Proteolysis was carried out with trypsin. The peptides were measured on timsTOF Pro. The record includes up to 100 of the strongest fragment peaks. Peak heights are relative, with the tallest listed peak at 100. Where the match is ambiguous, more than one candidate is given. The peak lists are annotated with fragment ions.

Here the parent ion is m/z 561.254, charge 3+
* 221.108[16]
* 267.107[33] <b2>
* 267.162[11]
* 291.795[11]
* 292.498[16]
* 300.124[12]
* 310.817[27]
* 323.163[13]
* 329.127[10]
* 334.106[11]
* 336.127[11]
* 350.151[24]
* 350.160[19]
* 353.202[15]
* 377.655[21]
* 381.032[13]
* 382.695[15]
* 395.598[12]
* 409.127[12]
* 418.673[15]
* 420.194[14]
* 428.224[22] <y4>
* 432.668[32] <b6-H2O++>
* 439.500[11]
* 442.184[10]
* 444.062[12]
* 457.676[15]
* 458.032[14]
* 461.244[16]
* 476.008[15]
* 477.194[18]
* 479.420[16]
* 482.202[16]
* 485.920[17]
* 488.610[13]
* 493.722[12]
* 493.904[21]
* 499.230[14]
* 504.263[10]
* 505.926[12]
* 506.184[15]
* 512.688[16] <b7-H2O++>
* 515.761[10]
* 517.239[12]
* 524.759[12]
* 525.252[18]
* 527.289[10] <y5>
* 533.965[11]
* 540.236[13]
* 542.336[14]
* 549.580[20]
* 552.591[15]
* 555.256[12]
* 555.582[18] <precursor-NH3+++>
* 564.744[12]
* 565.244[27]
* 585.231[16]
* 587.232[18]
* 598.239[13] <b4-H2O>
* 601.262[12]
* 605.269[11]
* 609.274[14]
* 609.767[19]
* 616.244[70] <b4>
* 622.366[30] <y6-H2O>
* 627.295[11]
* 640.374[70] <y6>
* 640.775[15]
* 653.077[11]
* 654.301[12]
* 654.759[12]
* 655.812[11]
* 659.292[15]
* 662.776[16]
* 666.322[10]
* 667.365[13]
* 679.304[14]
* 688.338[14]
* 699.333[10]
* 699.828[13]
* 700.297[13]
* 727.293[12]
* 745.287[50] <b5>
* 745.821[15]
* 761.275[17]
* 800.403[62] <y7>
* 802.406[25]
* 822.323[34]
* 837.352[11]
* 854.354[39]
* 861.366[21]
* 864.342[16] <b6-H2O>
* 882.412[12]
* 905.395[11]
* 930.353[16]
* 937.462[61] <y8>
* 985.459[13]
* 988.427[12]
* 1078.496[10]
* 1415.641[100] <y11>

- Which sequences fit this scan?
  EHYWEHC(cam)LVSGHK (prob. 0.99)